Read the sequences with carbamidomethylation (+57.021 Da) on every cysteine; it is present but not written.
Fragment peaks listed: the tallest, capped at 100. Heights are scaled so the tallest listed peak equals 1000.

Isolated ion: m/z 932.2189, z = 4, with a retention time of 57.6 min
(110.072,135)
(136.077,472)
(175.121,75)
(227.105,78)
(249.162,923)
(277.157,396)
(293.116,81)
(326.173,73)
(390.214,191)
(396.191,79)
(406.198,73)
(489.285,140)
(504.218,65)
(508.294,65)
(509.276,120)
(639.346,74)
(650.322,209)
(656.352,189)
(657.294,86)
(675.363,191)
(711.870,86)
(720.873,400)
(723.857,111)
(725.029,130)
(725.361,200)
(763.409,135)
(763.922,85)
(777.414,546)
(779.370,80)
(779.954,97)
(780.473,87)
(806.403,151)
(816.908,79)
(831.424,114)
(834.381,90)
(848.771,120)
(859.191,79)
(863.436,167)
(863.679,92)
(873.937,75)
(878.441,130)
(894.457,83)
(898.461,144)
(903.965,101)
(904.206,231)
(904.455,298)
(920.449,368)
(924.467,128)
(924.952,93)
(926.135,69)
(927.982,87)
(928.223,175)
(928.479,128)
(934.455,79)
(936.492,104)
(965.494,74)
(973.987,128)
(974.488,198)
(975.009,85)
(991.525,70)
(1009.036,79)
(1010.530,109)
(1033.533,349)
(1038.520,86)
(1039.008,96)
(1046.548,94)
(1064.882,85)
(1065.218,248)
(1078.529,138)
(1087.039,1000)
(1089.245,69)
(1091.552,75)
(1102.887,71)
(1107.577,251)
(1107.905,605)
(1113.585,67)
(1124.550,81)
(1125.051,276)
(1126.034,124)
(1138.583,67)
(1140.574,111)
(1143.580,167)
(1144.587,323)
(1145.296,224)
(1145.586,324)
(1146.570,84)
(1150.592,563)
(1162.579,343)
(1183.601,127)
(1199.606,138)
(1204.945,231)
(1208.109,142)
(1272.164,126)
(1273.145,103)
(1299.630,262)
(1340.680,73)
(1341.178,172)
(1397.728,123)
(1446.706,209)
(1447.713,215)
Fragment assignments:
* 175.121 = y(1) +R
* 390.214 = y(3) +SQ
* 489.285 = y(4) +V
* 675.363 = y(5) +W
* 806.403 = y(6) +M
* 920.449 = y(7) +N
* 1033.533 = y(8) +I
* 1162.579 = y(9) +E
* 1299.630 = y(10) +H
* 650.322 = y(10)²⁺
* 1446.706 = y(11) +F
* 723.857 = y(11)²⁺
* 816.908 = y(13)²⁺ +SV
* 873.937 = y(14)²⁺ +N
* 973.987 = y(16)²⁺ +VT
* 1038.520 = y(17)²⁺ +E
* 1087.039 = y(18)²⁺ +P
* 725.029 = y(18)³⁺
* 1143.580 = y(19)²⁺ +L
* 1208.109 = y(20)²⁺ +E
* 1272.164 = y(21)²⁺ +K
* 1340.680 = y(22)²⁺ +H
* 1010.530 = y(25)³⁺ +HVL
* 1064.882 = y(26)³⁺ +Y
* 1107.577 = y(28)³⁺ +GA
* 1150.592 = y(29)³⁺ +E
* 1204.945 = y(30)³⁺ +Y
* 277.157 = b(2) +IY
* 406.198 = b(3) +E
* 834.381 = b(7)
* 1046.548 = b(9) +VL
* 1183.601 = b(10) +H
* 656.352 = b(11)²⁺ +K
* 720.873 = b(12)²⁺ +E
* 777.414 = b(13)²⁺ +L
* 898.461 = b(23)³⁺
* 1078.529 = y(18)-NH3²⁺
* 711.870 = b(12)-H2O²⁺
* 249.162 = a(2)
* 927.982 = prec-NH3⁴⁺
* 227.105 = internal PE
* 293.116 = internal YE
* 326.173 = internal PEV
* 508.294 = internal LHKE
* 110.072 = H immonium
* 136.077 = Y immonium
* 725.361 = y(18)³⁺ 13C
* 974.488 = y(16)²⁺ 13C
* 1065.218 = y(26)³⁺ 13C
* 1107.905 = y(28)³⁺ 13C
* 1341.178 = y(22)²⁺ 13C
* 1447.713 = y(11) 13C
Suggested sequence: IYEGAYHVLHKELPEVTNSVFHEINMWVSQR 0.90
Elemental formula: C170H253N45O48S | Mass error: +0.1 ppm | Explained intensity: 67% | Protein match: Monoglyceride lipase (MGLL, Q99685) | Position in protein: 263-293 | Measured neutral mass: 3724.846 Da

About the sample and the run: Sample species: Homo sapiens. Digested with trypsin. Acquired with HCD fragmentation.